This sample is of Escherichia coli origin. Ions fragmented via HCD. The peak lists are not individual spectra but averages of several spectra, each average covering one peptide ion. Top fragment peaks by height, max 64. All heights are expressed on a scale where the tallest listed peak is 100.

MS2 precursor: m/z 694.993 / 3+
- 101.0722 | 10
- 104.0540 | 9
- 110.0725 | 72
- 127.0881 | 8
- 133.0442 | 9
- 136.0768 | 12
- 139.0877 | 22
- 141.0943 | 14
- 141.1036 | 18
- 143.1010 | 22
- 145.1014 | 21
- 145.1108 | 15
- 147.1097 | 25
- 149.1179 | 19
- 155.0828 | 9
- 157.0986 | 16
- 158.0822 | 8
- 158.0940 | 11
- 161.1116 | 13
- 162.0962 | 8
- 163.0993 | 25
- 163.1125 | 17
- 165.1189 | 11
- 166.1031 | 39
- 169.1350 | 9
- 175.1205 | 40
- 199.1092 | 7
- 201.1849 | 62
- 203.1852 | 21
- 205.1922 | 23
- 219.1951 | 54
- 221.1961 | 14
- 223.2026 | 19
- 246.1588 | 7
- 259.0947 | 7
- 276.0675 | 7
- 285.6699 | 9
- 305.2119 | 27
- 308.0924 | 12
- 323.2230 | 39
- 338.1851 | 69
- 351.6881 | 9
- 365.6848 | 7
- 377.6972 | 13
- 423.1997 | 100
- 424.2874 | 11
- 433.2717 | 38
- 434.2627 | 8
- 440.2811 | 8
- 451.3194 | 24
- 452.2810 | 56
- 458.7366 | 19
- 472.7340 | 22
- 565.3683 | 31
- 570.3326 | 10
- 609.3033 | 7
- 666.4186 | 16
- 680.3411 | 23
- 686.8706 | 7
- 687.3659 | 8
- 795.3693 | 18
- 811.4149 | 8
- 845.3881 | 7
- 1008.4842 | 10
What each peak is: 175.1205 = y1, 338.1851 = y2, 609.3033 = y5, 680.3411 = y6, 795.3693 = y7, 1008.4842 = y9, 433.2717 = b1, 570.3326 = b2, 285.6699 = b2++, 365.6848 = b3++, 845.3881 = b4, 423.1997 = b4++, 472.7340 = b5++, 158.0940 = y1-NH3, 101.0722 = immonium Q, 104.0540 = immonium M, 110.0725 = immonium H, 133.0442 = immonium C(cam), 136.0768 = immonium Y, 305.2119 = whole tag
First choice: [+304.2054]-QHC[+57.0215]DVMNVDAGVDYR
Probability correct: 99%
Molecular formula: C79[13C]7H135N26[15N]O29S2 | Share of listed intensity explained: 39% | Backbone bonds with an ion: 11 of 14 | Source protein: Cell division protein ZapE (zapE, P64612) | Location: 200-214 | Species: Escherichia coli | Order not fixed by the main ion series: N7-V8, G11-D13